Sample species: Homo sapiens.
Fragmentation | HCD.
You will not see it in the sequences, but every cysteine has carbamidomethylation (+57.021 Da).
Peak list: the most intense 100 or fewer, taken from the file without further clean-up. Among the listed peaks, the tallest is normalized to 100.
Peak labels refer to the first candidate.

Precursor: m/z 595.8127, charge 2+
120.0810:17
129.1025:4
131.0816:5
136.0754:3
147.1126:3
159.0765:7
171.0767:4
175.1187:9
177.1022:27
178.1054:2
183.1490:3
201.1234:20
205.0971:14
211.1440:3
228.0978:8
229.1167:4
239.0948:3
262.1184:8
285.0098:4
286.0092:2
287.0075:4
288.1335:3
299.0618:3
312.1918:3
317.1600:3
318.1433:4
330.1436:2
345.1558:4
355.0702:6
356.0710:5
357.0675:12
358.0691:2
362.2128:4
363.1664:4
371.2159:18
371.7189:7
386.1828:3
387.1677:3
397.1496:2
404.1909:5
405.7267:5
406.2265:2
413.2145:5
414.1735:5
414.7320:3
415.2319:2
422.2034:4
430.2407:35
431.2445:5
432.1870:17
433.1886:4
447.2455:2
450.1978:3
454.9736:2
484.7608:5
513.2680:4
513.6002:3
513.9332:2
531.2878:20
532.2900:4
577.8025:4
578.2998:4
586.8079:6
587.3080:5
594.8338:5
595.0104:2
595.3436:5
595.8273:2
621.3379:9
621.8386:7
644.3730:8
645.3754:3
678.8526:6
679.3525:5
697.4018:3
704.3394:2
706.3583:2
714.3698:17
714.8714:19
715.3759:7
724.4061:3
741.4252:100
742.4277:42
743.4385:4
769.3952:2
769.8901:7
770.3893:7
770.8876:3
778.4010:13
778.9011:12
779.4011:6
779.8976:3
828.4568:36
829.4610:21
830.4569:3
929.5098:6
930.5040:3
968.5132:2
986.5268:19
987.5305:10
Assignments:
- 175.12: y(1)
- 430.24: y(4)
- 531.29: y(5)
- 644.37: y(6)
- 741.43: y(7)
- 371.22: y(7)^2
- 828.46: y(8)
- 414.73: y(8)^2
- 929.51: y(9)
- 986.53: y(10)
- 205.10: b(2)
- 262.12: b(3)
- 363.17: b(4)
- 450.20: b(5)
- 413.21: y(4)-NH3
- 362.21: y(7)-H2O^2
- 405.73: y(8)-H2O^2
- 968.51: y(10)-H2O
- 484.76: y(10)-H2O^2
- 345.16: b(4)-H2O
- 432.19: b(5)-H2O
- 177.10: a(2)
- 422.20: a(5)
- 586.81: parent-H2O^2
- 131.08: internal-GT-CO
- 159.08: internal-GT
- 183.15: internal-PL-CO
- 211.14: internal-PL
- 312.19: internal-PLT
- 120.08: immonium F
- 178.11: a(2) iso1
- 371.72: y(7)^2 iso1
- 406.23: y(8)-H2O^2 iso1
- 415.23: y(8)^2 iso1
- 431.24: y(4) iso1
- 433.19: b(5)-H2O iso1
- 532.29: y(5) iso1
- 587.31: parent-H2O^2 iso1
- 645.38: y(6) iso1
- 742.43: y(7) iso1
- 829.46: y(8) iso1
- 830.46: y(8) iso2
- 987.53: y(10) iso1
Sequence: GFGTSPLTPSAR
Confidence in the match: 99%
Precursor error: +1.4 ppm; Intensity explained: 63%; From protein: Nuclear distribution protein nudE-like 1 (NDEL1, Q9GZM8); Residues: 238-249; Species: Homo sapiens; Observed mass: 1189.611 Da; Residues the ladder does not order: G1-F2, P9-A11